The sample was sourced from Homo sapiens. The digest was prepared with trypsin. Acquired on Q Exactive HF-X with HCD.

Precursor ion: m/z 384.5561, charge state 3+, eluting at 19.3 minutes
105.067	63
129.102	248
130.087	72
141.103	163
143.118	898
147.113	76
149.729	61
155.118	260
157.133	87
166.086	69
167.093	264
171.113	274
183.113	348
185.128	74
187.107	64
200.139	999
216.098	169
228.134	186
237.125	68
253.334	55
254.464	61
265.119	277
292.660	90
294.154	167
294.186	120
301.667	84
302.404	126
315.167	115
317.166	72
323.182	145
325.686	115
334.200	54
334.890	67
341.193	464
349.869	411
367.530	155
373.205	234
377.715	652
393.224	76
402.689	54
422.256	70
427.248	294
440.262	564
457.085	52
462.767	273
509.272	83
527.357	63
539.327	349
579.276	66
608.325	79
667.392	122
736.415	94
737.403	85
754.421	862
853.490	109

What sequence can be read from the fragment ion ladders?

Since the precursor at m/z 384.5561 has charge 3+, its neutral mass is 1150.646 Da.

The y series goes from the C-terminus, and its starting value is water plus a proton (19.018):
y1 147.113: +128.095 = K
y2 341.193: +194.080 = H(+57.02)
y3 440.262: +99.069 = V
y4 539.327: +99.065 = V
y5 667.392: +128.065 = Q
y6 754.421: +87.029 = S
y7 853.490: +99.069 = V
Going from the last y ion to the whole peptide (MH+): 298.16 = a gap, left open

That gives <298.16>VSQVVH[Carbamidomethyl]K; these steps do not settle the rest.

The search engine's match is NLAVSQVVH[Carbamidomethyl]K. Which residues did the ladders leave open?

NLA weighs 298.164, for the gap of 298.16.
The peptide's calculated mass is 1150.646 Da.

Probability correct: 0.90
Peak labels: 129.102 = y1-H2O, 130.087 = y1-NH3, 143.118 = int. AV-CO, 147.113 = y1, 157.133 = int. LA-CO, 171.113 = int. AV, 185.128 = int. LA, 187.107 = int. VS, 200.139 = a2, 216.098 = int. SQ, 228.134 = b2, 294.154 = int. VH[Carbamidomethyl], 315.167 = int. VSQ, 323.182 = y2-H2O, 325.686 = y5-NH3 2+, 334.200 = y5 2+, 341.193 = y2, 377.715 = y6 2+, 393.224 = int. VVH[Carbamidomethyl], 427.248 = y7 2+, 440.262 = y3, 462.767 = y8 2+, 539.327 = y4, 667.392 = y5, 736.415 = y6-H2O, 754.421 = y6, 853.490 = y7